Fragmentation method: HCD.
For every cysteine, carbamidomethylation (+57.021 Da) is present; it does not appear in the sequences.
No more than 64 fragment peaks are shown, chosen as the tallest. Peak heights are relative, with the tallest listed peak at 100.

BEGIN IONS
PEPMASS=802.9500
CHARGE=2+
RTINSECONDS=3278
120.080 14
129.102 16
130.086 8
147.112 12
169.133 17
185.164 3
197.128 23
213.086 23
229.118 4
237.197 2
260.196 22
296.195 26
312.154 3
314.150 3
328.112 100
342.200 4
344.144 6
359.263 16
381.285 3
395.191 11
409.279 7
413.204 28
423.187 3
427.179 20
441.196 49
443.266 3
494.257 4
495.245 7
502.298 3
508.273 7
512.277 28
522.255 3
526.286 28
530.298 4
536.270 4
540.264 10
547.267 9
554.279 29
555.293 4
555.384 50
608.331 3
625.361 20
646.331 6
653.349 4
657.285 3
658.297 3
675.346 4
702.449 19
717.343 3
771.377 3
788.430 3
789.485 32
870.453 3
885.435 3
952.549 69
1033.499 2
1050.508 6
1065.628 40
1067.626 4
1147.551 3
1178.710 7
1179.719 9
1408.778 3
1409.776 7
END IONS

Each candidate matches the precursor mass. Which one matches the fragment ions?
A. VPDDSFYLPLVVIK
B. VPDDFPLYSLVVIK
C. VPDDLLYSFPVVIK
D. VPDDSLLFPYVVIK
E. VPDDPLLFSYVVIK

C, sequence VPDDLLYSFPVVIK. b and y ions matched: 9 for A, 9 for B, 17 for C, 9 for D and 9 for E.

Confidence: 0.99
Ions assigned: imm(F) (120.080); y1-H2O (129.102); y1-NH3 (130.086); y1 (147.112); a2 (169.133); b2 (197.128); int. PD (213.086); int. DL (229.118); y2 (260.196); int. PVV (296.195); b3 (312.154); int. PDD (328.112); int. DLL (342.200); int. DDL (344.144); y3 (359.263); int. PVVI (409.279); b4 (427.179); int. PDDL (441.196); int. FPVV (443.266); b5-H2O (522.255); b5 (540.264); int. PDDLL (554.279); y5 (555.384); b6 (653.349); y6 (702.449); int. PDDLLY (717.343); y7 (789.485); b8-H2O (885.435); y8 (952.549); b9 (1050.508); y9 (1065.628); b10 (1147.551); y10 (1178.710); y10 M+1 (1179.719); y12 (1408.778)